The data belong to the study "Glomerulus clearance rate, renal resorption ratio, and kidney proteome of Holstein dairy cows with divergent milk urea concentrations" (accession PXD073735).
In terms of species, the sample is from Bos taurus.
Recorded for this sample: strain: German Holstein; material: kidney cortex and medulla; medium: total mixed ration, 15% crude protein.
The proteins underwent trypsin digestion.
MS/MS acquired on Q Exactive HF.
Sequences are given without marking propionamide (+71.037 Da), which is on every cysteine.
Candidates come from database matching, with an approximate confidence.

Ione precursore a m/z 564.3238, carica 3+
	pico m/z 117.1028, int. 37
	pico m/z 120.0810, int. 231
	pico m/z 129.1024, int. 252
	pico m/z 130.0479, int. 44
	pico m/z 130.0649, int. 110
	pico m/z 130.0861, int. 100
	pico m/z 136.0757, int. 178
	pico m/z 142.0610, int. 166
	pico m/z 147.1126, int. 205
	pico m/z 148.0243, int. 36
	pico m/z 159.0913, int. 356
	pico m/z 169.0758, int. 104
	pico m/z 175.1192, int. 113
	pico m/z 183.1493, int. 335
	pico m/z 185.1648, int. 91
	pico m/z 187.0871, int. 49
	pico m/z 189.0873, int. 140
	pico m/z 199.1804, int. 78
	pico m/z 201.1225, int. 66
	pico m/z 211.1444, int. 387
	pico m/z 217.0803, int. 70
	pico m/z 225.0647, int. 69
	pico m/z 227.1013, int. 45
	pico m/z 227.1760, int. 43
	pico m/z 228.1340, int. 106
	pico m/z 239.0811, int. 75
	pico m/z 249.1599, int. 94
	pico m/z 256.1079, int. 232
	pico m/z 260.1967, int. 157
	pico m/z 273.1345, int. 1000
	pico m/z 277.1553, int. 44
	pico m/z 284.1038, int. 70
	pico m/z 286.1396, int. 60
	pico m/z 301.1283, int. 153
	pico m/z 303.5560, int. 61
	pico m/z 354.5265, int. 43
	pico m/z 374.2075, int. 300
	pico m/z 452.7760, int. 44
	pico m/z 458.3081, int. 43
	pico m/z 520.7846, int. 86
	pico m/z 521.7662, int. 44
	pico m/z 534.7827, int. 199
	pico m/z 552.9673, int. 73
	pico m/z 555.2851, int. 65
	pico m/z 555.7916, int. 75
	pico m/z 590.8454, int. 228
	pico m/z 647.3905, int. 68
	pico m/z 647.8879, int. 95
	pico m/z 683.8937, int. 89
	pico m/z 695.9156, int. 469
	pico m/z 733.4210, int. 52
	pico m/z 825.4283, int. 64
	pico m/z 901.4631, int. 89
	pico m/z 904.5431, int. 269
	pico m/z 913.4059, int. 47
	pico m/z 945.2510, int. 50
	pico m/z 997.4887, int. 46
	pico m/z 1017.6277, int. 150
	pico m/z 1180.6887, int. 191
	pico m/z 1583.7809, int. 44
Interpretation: NWPLYLSTKNTILK
ID confidence: 0.99
Could also be: none found
Molecular formula: C80H127N19O21; Calculated mass: 1689.9454 Da; Bonds covered: 7 of 13; Protein match: Isocitrate dehydrogenase [NADP] cytoplasmic (IDH1, Q9XSG3); Order taken from the database: N1-W2, S7-I12
Peak labels:
mz,ion
129.10,y1-H2O
130.09,y1-NH3
136.08,imm Y
147.11,y1
159.09,imm W
183.15,int PL-CO
189.09,int ST
199.18,int IL-CO
201.12,int LS
211.14,int PL
227.18,int IL
249.16,int LY-CO
260.20,y2
273.13,a2
277.16,int LY
284.10,b2-NH3
301.13,b2
374.21,int PLY
452.78,y8++
590.85,y10++
647.39,y11++
647.89,y11++ 13C
695.92,y12++
904.54,y8
1017.63,y9
1180.69,y10